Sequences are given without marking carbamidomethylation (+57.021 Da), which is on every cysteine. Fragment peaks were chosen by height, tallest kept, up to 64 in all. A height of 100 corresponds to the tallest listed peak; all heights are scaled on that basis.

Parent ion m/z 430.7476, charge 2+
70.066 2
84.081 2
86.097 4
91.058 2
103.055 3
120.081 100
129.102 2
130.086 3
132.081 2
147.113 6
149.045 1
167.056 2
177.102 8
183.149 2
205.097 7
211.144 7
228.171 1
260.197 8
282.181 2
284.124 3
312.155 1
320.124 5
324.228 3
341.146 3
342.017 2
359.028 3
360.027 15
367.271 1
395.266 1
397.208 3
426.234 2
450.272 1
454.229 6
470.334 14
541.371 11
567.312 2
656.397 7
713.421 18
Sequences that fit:
1. FGDAPLIK	firm
Modifications: none
Monoisotopic mass: 859.4804 Da
Precursor error: +0.3 ppm
Intensity explained: 84%
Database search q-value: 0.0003
Observed mass: 859.481 Da
Order not shown by the fragments: P5-L6
Matched peaks: y1 147.113 | y2 260.197 | y4 470.334 | y5 541.371 | y6 656.397 | y7 713.421 | b2 205.097 | b3 320.124 | y1-18 129.102 | y1-17 130.086 | a2 177.102 | internal-PL-28 183.149 | internal-PL 211.144 | internal-APL 282.181 | internal-DAP 284.124 | internal-PLI 324.228 | internal-GDAP 341.146 | internal-APLI 395.266 | internal-DAPL 397.208 | imm P 70.066 | imm K-17 84.081 | imm L/I 86.097 | imm F 120.081

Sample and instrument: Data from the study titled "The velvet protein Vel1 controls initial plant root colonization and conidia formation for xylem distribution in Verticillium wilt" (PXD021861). Sample: Verticillium dahliae JR2. Protein digestion was performed with trypsin. The mass spectrometer used for acquisition was Q Exactive HF. Multiply charged fragments may be listed at their singly charged m/z, since the data were charge-deconvoluted.